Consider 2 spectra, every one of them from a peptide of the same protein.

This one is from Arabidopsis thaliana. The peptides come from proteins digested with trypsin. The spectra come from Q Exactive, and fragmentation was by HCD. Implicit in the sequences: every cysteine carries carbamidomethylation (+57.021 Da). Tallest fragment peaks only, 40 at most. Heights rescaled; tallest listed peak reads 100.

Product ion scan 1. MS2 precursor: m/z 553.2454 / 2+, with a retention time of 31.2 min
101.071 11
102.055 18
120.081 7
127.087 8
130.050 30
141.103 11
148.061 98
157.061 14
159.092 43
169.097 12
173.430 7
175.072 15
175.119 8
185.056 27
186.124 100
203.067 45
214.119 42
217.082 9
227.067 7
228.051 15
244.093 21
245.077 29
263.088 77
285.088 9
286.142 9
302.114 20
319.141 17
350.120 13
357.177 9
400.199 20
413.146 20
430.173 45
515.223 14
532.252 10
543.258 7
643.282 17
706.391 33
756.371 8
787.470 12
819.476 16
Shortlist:
1. NVWDQLSDE (99%)
Fragment assignments:
mz,ion
101.071,imm Q
102.055,imm E
130.050,y1-H2O
148.061,y1
159.092,imm W
175.072,internal SD-CO
185.056,internal SD-H2O
186.124,a2
203.067,internal SD
214.119,b2
244.093,internal DQ
245.077,y2-H2O
263.088,y2
302.114,internal WD
350.120,y3
357.177,internal DQL
400.199,b3
430.173,internal WDQ
515.223,b4
543.258,internal WDQL
643.282,b5
756.371,b6

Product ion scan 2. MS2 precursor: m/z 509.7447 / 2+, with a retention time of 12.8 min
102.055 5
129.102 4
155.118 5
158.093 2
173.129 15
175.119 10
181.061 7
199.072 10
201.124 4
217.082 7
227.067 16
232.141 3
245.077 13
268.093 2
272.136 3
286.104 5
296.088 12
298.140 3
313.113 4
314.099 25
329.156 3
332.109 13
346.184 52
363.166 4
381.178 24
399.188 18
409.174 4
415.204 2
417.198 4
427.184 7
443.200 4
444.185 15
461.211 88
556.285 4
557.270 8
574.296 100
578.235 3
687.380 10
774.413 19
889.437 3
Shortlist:
1. EDSILN(+0.98)GNR (99%)
Fragment assignments:
mz,ion
102.055,a1
158.093,y1-NH3
173.129,internal SI-CO
175.119,y1
201.124,internal SI
217.082,a2
227.067,b2-H2O
245.077,b2
272.136,y2-NH3
314.099,b3-H2O
329.156,y3-NH3
332.109,b3
346.184,y3
427.184,b4-H2O
443.200,y4-H2O
444.185,y4-NH3
461.211,y4
557.270,y5-NH3
574.296,y5
687.380,y6
774.413,y7
889.437,y8

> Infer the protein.
Protein RISC-INTERACTING CLEARING 3'-5' EXORIBONUCLEASE 2 (RICE2, Q9FNG3).

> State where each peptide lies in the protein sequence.
EDSILNGNR (39-47), NVWDQLSDE (198-206).

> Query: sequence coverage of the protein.
9% (18 of 206 residues).